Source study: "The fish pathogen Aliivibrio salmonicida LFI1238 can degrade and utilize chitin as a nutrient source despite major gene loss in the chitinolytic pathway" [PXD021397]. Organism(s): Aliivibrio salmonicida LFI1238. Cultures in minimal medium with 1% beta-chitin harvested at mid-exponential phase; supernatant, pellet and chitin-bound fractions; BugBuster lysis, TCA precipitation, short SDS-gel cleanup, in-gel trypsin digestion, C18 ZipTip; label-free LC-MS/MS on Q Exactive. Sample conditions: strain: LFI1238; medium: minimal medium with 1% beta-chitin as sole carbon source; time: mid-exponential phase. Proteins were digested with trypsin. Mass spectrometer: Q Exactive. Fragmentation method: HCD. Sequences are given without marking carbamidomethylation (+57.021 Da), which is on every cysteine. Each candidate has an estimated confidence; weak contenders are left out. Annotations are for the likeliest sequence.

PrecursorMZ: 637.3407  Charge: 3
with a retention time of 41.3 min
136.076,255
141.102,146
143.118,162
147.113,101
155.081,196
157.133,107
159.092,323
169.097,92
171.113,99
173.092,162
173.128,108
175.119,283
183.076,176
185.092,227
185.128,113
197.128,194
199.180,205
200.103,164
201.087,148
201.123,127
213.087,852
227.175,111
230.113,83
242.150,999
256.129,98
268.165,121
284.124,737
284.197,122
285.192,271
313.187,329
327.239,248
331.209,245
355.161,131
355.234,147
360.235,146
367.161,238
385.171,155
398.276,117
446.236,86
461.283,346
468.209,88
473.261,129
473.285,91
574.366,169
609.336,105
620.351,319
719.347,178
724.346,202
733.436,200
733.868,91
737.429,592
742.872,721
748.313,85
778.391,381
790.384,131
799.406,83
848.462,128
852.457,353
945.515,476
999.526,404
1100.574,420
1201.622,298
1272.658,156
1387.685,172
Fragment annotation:
- 136.076: imm(Y)
- 141.102: internal AP-28
- 143.118: internal GL-28
- 147.113: y1
- 155.081: internal AT-18
- 157.133: internal IA-28
- 169.097: internal AP
- 171.113: internal GL
- 173.092: internal AT
- 185.092: internal PD-28
- 185.128: internal IA
- 199.180: internal LI-28
- 213.087: internal PD
- 227.175: internal LI
- 242.150: b3
- 284.124: internal APD
- 284.197: internal GLI
- 327.239: a4
- 355.161: internal APDA
- 355.234: b4
- 360.235: y3
- 385.171: internal PDAT
- 461.283: y4
- 574.366: y5
- 733.868: y13-18^2
- 737.429: y6
- 742.872: y13^2
- 778.391: y14^2
- 852.457: y7
- 999.526: y8
- 1100.574: y9
- 1201.622: y10
- 1272.658: y11
- 1387.685: y12
Candidate peptides:
  AGLIAPDATTFDYITGRK: 0.99
PTMs: none | Elemental formula: C86H136N22O27 | Monoisotopic mass: 1908.9945 Da | Precursor mass error: +3.0 ppm | Backbone bonds with an ion: 14 of 17 | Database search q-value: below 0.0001 | Source protein: 3-isopropylmalate dehydratase large subunit (leuC, B6ELJ8) | Order not shown by the fragments: A1-L3, G16-R17
Looks chimeric with: EAEPDIFNAIR/2 at m/z 637.82, with y1 175.119, b2 201.087, y4 473.285, y5 620.351, y6 733.436, y7 848.462, y8 945.515